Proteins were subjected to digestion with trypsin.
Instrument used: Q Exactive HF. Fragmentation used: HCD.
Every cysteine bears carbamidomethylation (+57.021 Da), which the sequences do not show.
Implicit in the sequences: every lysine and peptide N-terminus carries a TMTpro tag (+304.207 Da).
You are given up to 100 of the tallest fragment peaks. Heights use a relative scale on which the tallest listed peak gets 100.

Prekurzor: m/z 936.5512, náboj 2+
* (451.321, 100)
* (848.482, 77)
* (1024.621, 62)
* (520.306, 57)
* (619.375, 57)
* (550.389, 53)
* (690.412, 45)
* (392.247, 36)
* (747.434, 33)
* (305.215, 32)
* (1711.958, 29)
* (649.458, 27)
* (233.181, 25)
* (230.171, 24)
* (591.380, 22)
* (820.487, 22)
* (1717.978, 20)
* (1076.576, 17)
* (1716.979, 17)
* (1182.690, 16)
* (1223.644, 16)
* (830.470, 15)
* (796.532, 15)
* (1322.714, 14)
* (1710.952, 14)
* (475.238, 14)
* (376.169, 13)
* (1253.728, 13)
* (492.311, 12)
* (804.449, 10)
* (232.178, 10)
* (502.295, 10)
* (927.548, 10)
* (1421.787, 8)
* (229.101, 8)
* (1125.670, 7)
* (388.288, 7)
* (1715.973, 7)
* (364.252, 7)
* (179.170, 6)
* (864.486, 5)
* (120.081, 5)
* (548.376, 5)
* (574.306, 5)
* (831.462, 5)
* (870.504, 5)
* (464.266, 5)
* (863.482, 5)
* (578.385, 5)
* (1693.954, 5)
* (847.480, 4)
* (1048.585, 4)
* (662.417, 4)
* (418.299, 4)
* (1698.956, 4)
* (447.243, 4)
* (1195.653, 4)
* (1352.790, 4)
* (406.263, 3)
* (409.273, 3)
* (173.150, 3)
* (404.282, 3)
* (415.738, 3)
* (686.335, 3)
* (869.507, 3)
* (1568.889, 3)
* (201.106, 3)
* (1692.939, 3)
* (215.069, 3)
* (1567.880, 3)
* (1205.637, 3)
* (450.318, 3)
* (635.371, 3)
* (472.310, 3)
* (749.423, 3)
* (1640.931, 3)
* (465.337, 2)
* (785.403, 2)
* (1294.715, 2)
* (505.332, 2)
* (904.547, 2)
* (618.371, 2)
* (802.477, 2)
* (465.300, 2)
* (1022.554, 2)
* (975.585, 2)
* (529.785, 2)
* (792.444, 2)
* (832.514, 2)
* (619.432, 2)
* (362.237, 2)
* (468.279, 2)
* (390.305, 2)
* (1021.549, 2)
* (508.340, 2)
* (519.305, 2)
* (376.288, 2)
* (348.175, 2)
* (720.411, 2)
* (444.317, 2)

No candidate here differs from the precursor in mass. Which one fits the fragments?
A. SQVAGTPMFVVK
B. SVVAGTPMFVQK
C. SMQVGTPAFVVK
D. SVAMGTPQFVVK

A, peptide SQVAGTPMFVVK. The counts of b and y ions that match are 19 for A, 3 for B, 9 for C and 9 for D.

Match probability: 0.99
Ion assignments: 120.081 immonium F, 201.106 int. PM-CO, 229.101 int. PM, 305.215 cleaved tag, 364.252 a1, 376.169 int. PMF, 392.247 b1, 451.321 y1, 475.238 int. PMFV, 492.311 a2, 502.295 b2-H2O, 520.306 b2, 550.389 y2, 574.306 int. PMFVV, 591.380 a3, 619.375 b3, 649.458 y3, 662.417 a4, 690.412 b4, 747.434 b5, 796.532 y4, 820.487 a6, 830.470 b6-H2O, 831.462 b6-NH3, 848.482 b6, 1024.621 y6, 1048.585 a8, 1076.576 b8, 1125.670 y7, 1182.690 y8, 1195.653 a9, 1205.637 b9-H2O, 1223.644 b9, 1253.728 y9, 1294.715 a10, 1322.714 b10, 1352.790 y10, 1421.787 b11